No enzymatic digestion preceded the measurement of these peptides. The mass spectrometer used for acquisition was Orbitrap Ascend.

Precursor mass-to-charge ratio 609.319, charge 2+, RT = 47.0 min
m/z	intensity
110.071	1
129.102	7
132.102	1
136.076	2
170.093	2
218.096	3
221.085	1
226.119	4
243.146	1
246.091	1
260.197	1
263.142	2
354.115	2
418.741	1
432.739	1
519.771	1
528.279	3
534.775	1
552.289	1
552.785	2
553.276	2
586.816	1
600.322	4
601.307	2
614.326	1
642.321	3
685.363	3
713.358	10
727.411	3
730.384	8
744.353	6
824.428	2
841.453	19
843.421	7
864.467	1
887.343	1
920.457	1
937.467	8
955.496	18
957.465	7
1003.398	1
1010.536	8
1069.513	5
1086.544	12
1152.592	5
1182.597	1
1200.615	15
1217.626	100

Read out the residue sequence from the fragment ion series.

In neutral form, the 2+ precursor at m/z 609.319 has a mass of 1216.623 Da.

b series read N-terminus first; origin at a proton (1.007):
b 528.279: +527.272 = a gap that this step does not resolve
b 642.321: +114.042 = N
b 713.358: +71.037 = A
b 841.453: +128.095 = K
b 955.496: +114.043 = N
b 1086.544: +131.048 = M
Step from the final b ion to the whole peptide (MH+ - H2O): 113.08 = L/I

Combined: [527.272 Da]NAKNML. These steps give only the mass of each gap. Read L as L or I.

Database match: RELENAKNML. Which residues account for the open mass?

Gap 527.272 -> RELE (527.270)
Peptide mass: 1216.623 Da (calculated).

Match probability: 0.99
Assigned peaks: 132.102 y1, 263.142 y2, 528.279 b4, 614.326 a5, 642.321 b5, 685.363 a6, 713.358 b6, 824.428 b7-17, 841.453 b7, 955.496 b8, 1069.513 b9-17, 1086.544 b9, 1217.626 prec